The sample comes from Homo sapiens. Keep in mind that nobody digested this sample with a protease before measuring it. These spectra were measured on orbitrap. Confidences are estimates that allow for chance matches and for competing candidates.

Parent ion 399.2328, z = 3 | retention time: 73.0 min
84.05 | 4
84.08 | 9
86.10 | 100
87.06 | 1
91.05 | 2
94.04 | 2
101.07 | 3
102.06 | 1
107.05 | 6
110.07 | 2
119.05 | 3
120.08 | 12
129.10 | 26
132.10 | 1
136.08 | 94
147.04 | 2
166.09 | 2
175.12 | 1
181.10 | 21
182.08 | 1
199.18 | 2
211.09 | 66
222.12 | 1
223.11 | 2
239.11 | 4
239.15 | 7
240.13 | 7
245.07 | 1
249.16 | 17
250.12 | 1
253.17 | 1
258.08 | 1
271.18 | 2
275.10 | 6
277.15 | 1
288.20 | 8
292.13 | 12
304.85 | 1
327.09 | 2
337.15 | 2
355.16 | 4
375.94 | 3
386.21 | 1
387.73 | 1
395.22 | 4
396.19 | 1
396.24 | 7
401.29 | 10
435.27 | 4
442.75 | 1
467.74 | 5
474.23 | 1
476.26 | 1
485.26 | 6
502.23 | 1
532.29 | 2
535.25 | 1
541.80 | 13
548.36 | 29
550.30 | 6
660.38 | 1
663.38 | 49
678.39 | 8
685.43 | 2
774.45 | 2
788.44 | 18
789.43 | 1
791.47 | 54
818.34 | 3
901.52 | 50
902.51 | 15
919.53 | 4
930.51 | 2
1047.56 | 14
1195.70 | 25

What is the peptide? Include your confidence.
LYQKDFLRI, 99%

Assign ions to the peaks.
imm(L/I) (86.10) | imm(Y) (136.08) | y6 (791.47) | y7-H2O (901.52) | y5 (663.38) | y4 (548.36) | a2 (249.16) | y7-NH3 (902.51) | b8-NH3 (1047.56) | y8++ (541.80) | imm(F) (120.08) | internal-YQ (292.13) | y3 (401.29) | imm(K-NH3) (84.08) | y2 (288.20) | y6++ (396.24) | y7 (919.53) | imm(Q-NH3) (84.05) | imm(Q) (101.07) | y2-NH3 (271.18) | internal-DFLR (532.29) | y6-NH3 (774.45) | y1 (132.10) | internal-YQKD (535.25) | y6-NH3++ (387.73) | b2 (277.15)

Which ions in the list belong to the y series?
y1, y2, y3, y4, y5, y6, y7 and y8.

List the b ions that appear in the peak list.
b2.

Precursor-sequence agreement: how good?
By calculation the m/z is 399.2326, which means an error of +0.4 ppm.